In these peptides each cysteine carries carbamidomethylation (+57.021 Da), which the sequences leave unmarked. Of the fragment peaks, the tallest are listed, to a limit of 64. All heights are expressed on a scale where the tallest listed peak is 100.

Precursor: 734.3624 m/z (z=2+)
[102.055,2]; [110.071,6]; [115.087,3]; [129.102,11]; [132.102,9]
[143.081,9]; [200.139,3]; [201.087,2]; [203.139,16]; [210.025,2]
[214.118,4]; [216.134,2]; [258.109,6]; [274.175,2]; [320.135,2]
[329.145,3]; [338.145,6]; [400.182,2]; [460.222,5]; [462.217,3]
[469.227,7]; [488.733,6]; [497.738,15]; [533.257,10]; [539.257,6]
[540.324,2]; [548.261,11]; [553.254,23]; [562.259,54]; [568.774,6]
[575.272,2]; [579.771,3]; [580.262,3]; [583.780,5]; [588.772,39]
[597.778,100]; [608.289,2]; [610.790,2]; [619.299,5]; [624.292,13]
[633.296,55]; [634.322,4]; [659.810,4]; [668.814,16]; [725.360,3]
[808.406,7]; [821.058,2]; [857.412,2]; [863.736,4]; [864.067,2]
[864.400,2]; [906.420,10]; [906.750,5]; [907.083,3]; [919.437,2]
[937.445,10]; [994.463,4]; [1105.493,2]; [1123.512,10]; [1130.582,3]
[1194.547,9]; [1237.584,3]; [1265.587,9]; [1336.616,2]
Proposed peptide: EAHNRSLEGEAAAL
ID confidence: 0.99
PTMs: none; Molecular formula: C60H98N20O23; Matched intensity: 82%; Bonds covered: 10 of 13; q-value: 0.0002; Protein's organism: Homo sapiens
Matched peaks: {"y1 +L": 132.102, "y2 +A": 203.139, "y3 +A": 274.175, "y11": 1130.582, "y12++ +H": 634.322, "b2 +EA": 201.087, "b3 +H": 338.145, "b5 +NR": 608.289, "b7 +SL": 808.406, "b8 +E": 937.445, "b8++": 469.227, "b9 +G": 994.463, "b9++": 497.738, "b10 +E": 1123.512, "b10++": 562.259, "b11 +A": 1194.547, "b11++": 597.778, "b12 +A": 1265.587, "b12++": 633.296, "b13 +A": 1336.616, "b13++": 668.814, "b3-H2O": 320.135, "b8-H2O": 919.437, "b8-H2O++": 460.222, "b9-H2O++": 488.733, "b10-H2O": 1105.493, "b10-H2O++": 553.254, "b11-H2O++": 588.772, "b12-H2O++": 624.292, "b13-H2O++": 659.810, "a1": 102.055, "a12": 1237.584, "parent-H2O++": 725.360, "internal AA-CO": 115.087, "internal AA": 143.081, "internal AAA": 214.118, "internal GEA": 258.109, "internal GEAA": 329.145, "immonium H": 110.071}

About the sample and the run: The specimen is from Homo sapiens. Recorded for this sample: material: prefrontal cortex, sarkosyl-insoluble filament extract; clinical group: FTLD-TDP type C; extract: sarkosyl-insoluble, chymotrypsin digest; fraction: 1. Proteolytic enzyme: chymotrypsin. Acquired on Q Exactive Plus with HCD.